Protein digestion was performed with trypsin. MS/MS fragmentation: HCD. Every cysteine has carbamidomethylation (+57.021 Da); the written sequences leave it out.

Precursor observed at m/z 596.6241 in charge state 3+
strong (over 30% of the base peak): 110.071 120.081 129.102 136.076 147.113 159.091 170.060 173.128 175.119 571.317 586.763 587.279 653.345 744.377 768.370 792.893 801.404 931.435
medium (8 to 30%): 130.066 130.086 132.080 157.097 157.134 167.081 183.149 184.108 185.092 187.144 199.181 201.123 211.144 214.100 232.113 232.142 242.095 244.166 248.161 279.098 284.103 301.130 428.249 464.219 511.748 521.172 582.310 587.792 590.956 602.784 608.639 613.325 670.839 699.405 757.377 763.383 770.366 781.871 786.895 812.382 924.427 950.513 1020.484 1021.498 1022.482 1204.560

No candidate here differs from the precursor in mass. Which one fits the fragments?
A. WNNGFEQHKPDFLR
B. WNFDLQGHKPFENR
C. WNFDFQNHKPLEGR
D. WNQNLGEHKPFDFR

Choice C (WNFDFQNHKPLEGR).

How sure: almost certain
Identified fragments: 175.119 = y1 +R | 232.142 = y2 +G | 571.317 = y5 +PLE | 699.405 = y6 +K | 950.513 = y8 +NH | 613.325 = y10²⁺ +FQ | 670.839 = y11²⁺ +D | 744.377 = y12²⁺ +F | 801.404 = y13²⁺ +N | 301.130 = b2 +WN | 792.893 = y13-NH3²⁺ | 284.103 = b2-NH3 | 770.366 = b12-NH3²⁺ | 590.956 = parent-NH3³⁺ | 110.071 = immonium H | 120.081 = immonium F | 159.091 = immonium W